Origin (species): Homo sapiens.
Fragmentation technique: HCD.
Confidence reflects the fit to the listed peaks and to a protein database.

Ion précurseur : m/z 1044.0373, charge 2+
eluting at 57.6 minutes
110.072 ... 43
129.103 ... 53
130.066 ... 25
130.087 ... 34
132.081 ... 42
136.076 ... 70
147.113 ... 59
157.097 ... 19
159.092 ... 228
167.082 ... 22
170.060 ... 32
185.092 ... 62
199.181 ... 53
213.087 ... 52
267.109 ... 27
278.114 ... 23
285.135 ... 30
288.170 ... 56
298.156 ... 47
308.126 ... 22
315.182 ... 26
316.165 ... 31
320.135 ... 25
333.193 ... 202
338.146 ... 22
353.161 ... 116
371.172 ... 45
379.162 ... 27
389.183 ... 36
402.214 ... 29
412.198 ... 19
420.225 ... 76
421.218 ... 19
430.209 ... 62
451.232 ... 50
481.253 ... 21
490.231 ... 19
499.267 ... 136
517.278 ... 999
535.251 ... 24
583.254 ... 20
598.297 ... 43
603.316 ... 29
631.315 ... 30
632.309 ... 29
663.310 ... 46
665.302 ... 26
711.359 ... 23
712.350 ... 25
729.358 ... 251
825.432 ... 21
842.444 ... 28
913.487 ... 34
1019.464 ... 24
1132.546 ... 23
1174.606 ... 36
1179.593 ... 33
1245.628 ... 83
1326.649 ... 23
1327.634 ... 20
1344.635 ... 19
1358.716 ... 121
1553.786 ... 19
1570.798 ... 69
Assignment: LISGYNLFHEAIPDPSWK
Certainty: near certain
Other possibilities: none close
Explained intensity: 83%; Backbone bonds with an ion: 11 of 17; Protein match: D-amino-acid oxidase (DAO, P14920); Organism: Homo sapiens; Neutral mass: 2086.060 Da
Ions assigned:
ion	m/z
y1 +K	147.113
y2 +W	333.193
y3 +S	420.225
y4 +P	517.278
y5 +D	632.309
y6 +P	729.358
y7 +I	842.444
y8 +A	913.487
y10 +HE	1179.593
y11 +F	1326.649
y13 +NL	1553.786
b10	1174.606
b11 +A	1245.628
b12 +I	1358.716
b14 +PD	1570.798
y1-H2O	129.103
y1-NH3	130.087
y2-H2O	315.182
y2-NH3	316.165
y3-H2O	402.214
y4-H2O	499.267
y6-H2O	711.359
b6-NH3	631.315
b15-H2O²⁺	825.432
a2	199.181
int PS-CO	157.097
int PS-H2O	167.082
int PS	185.092
int PD	213.087
int HE	267.109
int YN	278.114
int FH	285.135
int SGY	308.126
int HEA-H2O	320.135
int HEA	338.146
int PSW-H2O	353.161
int PSW	371.172
int HEAI	451.232
int PDPSW	583.254
immonium H	110.072
immonium Y	136.076
immonium W	159.092